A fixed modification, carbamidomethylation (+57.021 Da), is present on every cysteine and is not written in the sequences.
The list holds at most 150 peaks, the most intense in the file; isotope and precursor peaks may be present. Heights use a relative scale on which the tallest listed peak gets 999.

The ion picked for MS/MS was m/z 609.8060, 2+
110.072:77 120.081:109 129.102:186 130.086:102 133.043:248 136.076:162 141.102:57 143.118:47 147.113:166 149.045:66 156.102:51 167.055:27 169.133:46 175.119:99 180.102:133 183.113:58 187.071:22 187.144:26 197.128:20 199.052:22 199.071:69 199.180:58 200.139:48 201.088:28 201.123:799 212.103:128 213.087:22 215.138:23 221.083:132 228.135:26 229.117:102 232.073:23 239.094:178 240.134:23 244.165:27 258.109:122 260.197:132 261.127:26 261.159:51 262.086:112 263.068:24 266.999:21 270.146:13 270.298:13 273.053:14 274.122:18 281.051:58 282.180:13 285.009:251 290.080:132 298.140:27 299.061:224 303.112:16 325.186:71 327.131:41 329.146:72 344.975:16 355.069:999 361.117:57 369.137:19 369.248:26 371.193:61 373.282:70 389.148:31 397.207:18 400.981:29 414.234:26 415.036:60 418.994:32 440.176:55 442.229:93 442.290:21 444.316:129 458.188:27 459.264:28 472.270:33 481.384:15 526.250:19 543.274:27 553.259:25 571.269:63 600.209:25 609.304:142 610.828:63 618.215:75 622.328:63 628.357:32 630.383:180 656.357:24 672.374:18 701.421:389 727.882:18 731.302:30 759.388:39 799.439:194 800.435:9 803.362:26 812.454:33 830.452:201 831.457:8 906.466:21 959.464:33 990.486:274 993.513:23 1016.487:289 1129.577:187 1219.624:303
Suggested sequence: DICEAGEALIK (0.99)
Mods: only the fixed ones
Elemental formula: C51H87N13O19S
Calculated mass: 1217.5962 Da
Bond coverage: 8 of 10
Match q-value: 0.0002
Protein: Spectrin alpha chain isoform X1 (551291, A0A7M7IGA1)
Assignments: y1 at 147.113; y2 at 260.197; y3 at 373.282; y4 at 444.316; y6 at 630.383; y7 at 701.421; y8 at 830.452; y9 at 990.486; b2 at 229.117; b3 at 389.148; y1-H2O at 129.102; y1-NH3 at 130.086; y8-H2O at 812.454; a2 at 201.123; EAG internal at 258.109; AGEA internal at 329.146; CEA internal at 361.117; GEAL internal at 371.193; C(cam) immonium at 133.043; y8 isotope at 831.457

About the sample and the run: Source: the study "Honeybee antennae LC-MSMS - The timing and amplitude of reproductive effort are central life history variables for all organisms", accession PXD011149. Organism(s): Apis mellifera. Proteins were subjected to digestion with trypsin. For these measurements the instrument was Q Exactive.